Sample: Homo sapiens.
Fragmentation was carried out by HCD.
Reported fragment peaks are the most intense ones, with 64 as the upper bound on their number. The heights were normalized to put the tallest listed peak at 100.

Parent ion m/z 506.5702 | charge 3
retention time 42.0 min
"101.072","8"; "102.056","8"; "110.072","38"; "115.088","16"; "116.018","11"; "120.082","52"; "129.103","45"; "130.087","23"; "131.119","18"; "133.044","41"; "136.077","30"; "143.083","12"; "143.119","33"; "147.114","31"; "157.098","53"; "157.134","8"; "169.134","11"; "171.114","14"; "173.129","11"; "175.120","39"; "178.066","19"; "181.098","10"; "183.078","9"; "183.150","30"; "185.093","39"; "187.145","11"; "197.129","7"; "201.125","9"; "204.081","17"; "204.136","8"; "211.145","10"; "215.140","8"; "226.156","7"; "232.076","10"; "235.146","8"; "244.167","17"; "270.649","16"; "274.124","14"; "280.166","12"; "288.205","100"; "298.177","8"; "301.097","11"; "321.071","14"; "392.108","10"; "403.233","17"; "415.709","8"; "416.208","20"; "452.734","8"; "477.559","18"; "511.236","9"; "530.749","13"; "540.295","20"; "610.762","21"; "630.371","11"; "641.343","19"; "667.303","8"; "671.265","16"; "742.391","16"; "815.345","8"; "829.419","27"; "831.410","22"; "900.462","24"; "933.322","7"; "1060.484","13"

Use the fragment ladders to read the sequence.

Precursor neutral mass is 1516.689 Da (m/z 506.5702, charge state 3+).

The y series goes from the C-terminus, and its starting value is water plus a proton (19.018):
y1 175.120: +156.102 = R
y2 288.205: +113.085 = L/I
y3 403.233: +115.028 = D
y4 540.295: +137.062 = H
y5 641.343: +101.048 = T
y6 742.391: +101.048 = T
y7 829.419: +87.028 = S
y8 900.462: +71.043 = A
y9 1060.484: +160.022 = C(+57.02)
Last y -> MH+ (whole peptide): 457.21 = a gap, left open

b-ion ladder, read starting at the N-terminus, from a single proton (1.007):
b2 185.093: +184.086 = a gap that fits P + S (order open)
b3 298.177: +113.084 = L/I

Across the two ladders, b 298.177 to the complement of y 1060.484: 160.04 = C(+57.02)

Result: <184.086>LC[Carbamidomethyl]C[Carbamidomethyl]ASTTHDLR, incomplete where a mass is shown. L is written for L/I.

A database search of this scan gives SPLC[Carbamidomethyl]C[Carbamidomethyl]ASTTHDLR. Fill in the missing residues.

184.086 = SP (calculated 184.085)
Its calculated mass is 1516.676 Da, and the precursor gives 1516.689.

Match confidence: very strong
Peak assignments:
- 110.072: immonium H
- 133.044: immonium C(cam)
- 157.098: a2
- 175.120: y1
- 183.150: internal-PL-28
- 185.093: b2
- 204.081: internal-C[Carbamidomethyl]A-28
- 211.145: internal-PL
- 232.076: internal-C[Carbamidomethyl]A
- 270.649: y4^2
- 274.124: internal-LC[Carbamidomethyl]
- 280.166: b3-18
- 288.205: y2
- 298.177: b3
- 321.071: internal-C[Carbamidomethyl]C[Carbamidomethyl]
- 392.108: internal-C[Carbamidomethyl]C[Carbamidomethyl]A
- 403.233: y3
- 477.559: y12^3
- 530.749: y9^2
- 540.295: y4
- 610.762: y10^2
- 641.343: y5
- 667.303: y11^2
- 671.265: b6-18
- 742.391: y6
- 829.419: y7
- 900.462: y8
- 1060.484: y9